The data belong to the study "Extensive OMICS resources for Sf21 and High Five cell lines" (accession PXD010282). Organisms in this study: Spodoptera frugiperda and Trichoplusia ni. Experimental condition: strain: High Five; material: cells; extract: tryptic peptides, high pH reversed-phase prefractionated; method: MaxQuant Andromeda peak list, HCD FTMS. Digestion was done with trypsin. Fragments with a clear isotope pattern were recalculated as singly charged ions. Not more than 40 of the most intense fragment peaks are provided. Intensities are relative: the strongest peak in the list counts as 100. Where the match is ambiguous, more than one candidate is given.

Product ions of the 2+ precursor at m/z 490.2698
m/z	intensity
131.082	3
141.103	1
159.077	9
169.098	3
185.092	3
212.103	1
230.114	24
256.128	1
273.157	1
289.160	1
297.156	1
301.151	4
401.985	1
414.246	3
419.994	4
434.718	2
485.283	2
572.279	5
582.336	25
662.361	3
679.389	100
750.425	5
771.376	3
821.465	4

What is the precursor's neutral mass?
First m/z − 1.00728, then × 2: 978.525 Da.

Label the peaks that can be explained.
mz,ion
414.25,y4
485.28,y5
582.34,y6
679.39,y7
750.43,y8
821.47,y9
159.08,b2
230.11,b3
301.15,b4
662.36,y7-NH3
212.10,b3-H2O
131.08,a2
273.16,a4
141.10,internal AP-CO
169.10,internal AP

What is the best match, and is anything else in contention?
1. SAAAPPAPAAR, 99%

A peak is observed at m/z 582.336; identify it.
The ion at m/z 582.336 is y6, corresponding to the last 6 residues (PAPAAR), charge 1+.

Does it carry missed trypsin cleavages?
None.

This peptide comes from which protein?
Probable aminopeptidase NPEPL1 isoform X1 (LOC113494458, A0A7E5VJU0, Trichoplusia ni), residues 163 to 173.